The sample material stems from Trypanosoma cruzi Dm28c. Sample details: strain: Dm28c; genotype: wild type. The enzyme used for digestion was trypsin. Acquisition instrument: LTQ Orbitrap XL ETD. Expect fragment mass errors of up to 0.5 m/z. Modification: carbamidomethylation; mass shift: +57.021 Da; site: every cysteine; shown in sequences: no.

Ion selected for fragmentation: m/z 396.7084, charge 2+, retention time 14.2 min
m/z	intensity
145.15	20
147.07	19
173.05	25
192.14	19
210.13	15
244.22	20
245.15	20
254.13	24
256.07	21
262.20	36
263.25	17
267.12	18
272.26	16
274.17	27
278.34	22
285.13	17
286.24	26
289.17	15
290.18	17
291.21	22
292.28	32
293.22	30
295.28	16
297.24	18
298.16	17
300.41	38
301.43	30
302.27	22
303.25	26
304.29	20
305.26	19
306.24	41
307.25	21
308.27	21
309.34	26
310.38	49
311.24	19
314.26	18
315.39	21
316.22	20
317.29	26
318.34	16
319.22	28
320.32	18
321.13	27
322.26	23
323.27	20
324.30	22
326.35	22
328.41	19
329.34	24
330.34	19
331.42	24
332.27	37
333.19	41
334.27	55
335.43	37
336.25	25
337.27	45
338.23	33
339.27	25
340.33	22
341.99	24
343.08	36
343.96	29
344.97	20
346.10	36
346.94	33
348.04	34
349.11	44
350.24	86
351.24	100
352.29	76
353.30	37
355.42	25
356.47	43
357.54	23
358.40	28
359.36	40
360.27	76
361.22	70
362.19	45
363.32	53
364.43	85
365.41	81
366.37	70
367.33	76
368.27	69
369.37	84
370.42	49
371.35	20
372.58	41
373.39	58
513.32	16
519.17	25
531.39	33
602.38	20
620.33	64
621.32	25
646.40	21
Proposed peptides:
- TATKEDK | strong, 85%
PTMs: none; Calculated mass: 791.4025 Da; Error: -0.3 ppm; Bond coverage: 4 of 6; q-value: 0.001; Order taken from the database: T1-A2, K4-E5
Annotation:
m/z 147.07: y1
m/z 262.20: y2
m/z 519.17: y4
m/z 620.33: y5
m/z 173.05: b2
m/z 274.17: b3
m/z 531.39: b5
m/z 646.40: b6
m/z 256.07: b3-H2O
m/z 145.15: a2
m/z 621.32: y5 isotope